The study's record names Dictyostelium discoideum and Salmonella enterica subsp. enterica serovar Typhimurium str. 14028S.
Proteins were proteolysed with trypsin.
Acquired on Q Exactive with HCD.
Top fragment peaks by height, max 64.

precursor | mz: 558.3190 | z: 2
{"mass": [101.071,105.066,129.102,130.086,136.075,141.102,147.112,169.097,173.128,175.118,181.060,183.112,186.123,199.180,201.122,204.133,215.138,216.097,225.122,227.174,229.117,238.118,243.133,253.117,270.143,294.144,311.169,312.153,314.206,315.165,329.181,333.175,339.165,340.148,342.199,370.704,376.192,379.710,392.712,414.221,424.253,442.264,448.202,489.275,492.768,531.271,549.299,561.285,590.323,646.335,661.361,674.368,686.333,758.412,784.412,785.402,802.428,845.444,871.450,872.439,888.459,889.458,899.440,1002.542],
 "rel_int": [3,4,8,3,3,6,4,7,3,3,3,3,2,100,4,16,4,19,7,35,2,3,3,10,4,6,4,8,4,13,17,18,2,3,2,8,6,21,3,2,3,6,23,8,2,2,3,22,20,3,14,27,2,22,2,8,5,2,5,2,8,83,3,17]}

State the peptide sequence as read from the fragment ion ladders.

The precursor at m/z 558.3190 with charge 2+ has a neutral mass of 1114.623 Da.

Starting from water plus a proton (19.018), the y series reads from the C-terminus:
y1 147.112: +128.094 = K
y2 204.133: +57.021 = G
y3 333.175: +129.042 = E
y4 448.202: +115.027 = D
y5 561.285: +113.083 = L/I
y6 674.368: +113.083 = L/I
y7 802.428: +128.060 = Q
y8 889.458: +87.030 = S
y9 1002.542: +113.084 = L/I
Between the last y ion and the whole peptide (MH+): 113.09 = L/I

The b series is read from the N-terminus and starts from a proton (1.007):
b2 227.174: +226.167 = a mass that would fit L/I + L/I
b3 314.206: +87.032 = S
b4 442.264: +128.058 = Q

The peptide matched here is ILSQLLDEGK; its mass is calculated as 1114.623 Da. Telling L from I takes more than these masses.

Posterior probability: 0.99
Matched peaks:
ion	m/z
Q immonium	101.07
y1-18	129.10
y1-17	130.09
y1	147.11
int LS-28	173.13
int LS-18	183.11
y2-18	186.12
a2	199.18
int LS	201.12
y2	204.13
int SQ	216.10
b2	227.17
int LD	229.12
int LSQ-18	311.17
b3	314.21
y3-18	315.17
int LSQ	329.18
y3	333.18
int LLD	342.20
y7-18^2	392.71
b4-18	424.25
b4	442.26
y4	448.20
y9-18^2	492.77
y5	561.29
y6	674.37
y7-18	784.41
y7-17	785.40
y7	802.43
y8-18	871.45
y8-17	872.44
y8	889.46
y9	1002.54